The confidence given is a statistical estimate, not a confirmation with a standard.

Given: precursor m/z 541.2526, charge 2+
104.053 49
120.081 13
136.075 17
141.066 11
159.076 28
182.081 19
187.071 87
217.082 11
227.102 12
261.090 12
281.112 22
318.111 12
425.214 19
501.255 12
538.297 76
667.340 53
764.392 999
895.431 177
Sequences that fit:
1. GEMPEIRSY, 0.99
Mods: none | Calculated mass: 1080.4910 Da | Precursor mass error: -0.3 ppm | Explained intensity: 96% | Bonds covered: 6 of 8 | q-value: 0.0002 | Protein match: Midasin (MDN1, Q9NU22) | Position in protein: 5549-5557 | Residues the ladder does not order: G1-E2, R7-S8
Peak annotations: 764.392 -> y_6; 895.431 -> y_7; 187.071 -> b_2; 538.297 -> y_4; 667.340 -> y_5; 104.053 -> imm M; 159.076 -> a_2; 182.081 -> y_1; 425.214 -> y_3; 136.075 -> imm Y; 261.090 -> internal EM; 227.102 -> internal PE; 318.111 -> b_3

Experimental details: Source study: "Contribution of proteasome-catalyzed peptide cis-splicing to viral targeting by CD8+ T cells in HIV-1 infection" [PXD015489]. Organism: Homo sapiens. The sample: strain: C8166; material: T cell line cells; treatment: HIV-1 IIIB infection; extract: HLA class I-bound peptides (W6/32 immunoprecipitation). Enzyme: none (no digestion step). These spectra were measured on Orbitrap Fusion Lumos.